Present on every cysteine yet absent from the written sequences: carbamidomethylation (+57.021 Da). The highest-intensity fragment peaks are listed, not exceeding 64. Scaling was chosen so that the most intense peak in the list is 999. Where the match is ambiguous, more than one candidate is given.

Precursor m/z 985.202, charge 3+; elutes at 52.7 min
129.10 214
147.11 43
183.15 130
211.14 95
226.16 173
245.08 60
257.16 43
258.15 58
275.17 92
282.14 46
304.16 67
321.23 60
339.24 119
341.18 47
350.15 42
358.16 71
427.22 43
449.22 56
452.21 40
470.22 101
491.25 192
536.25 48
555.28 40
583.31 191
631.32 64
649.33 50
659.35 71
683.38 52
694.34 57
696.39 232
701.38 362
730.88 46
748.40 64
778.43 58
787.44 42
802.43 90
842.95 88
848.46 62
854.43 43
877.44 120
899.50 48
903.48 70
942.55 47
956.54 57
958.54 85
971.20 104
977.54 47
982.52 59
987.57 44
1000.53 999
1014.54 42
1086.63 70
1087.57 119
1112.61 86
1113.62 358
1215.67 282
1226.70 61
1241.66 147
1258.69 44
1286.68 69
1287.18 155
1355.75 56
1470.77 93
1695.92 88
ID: KPLPDHVSIVEPK[Carbamyl]DEILPTTPISEQK (prob. 0.70); [Carbamyl]-KPLPDHVSIVEPKDEILPTTPISEQK (prob. 0.25)
Taxon: Homo sapiens
Observed mass: 2952.584 Da
What each peak is under the best match: 147.11: y(1), 275.17: y(2), 491.25: y(4), 701.38: y(6), 802.43: y(7), 903.48: y(8), 1000.53: y(9), 1113.62: y(10), 1226.70: y(11), 1355.75: y(12), 1470.77: y(13), 226.16: b(2), 339.24: b(3), 787.44: b(7), 987.57: b(9), 1086.63: b(10), 1215.67: b(11), 977.54: b(17)^2, 129.10: y(1)-18, 257.16: y(2)-18, 258.15: y(2)-17, 683.38: y(6)-18, 982.52: y(9)-18, 321.23: b(3)-18, 183.15: internal-PL-28, 211.14: internal-PL, 245.08: internal-DE, 350.15: internal-PDH, 358.16: internal-DEI, 427.22: internal-PISE, 449.22: internal-PDHV, 536.25: internal-PDHVS, 555.28: internal-PISEQ, 649.33: internal-PDHVSI, 659.35: internal-PLPDHV

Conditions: The sample was prepared from Homo sapiens. The sample: clinical group: histologically normal; time: adult; material: CD4+ T cells; extract: basic reversed-phase peptide fractionation; method: basic reversed-phase fractionation, LTQ Orbitrap Elite; fraction: 09. Proteolysis was carried out with trypsin. Precursor fragmentation: HCD.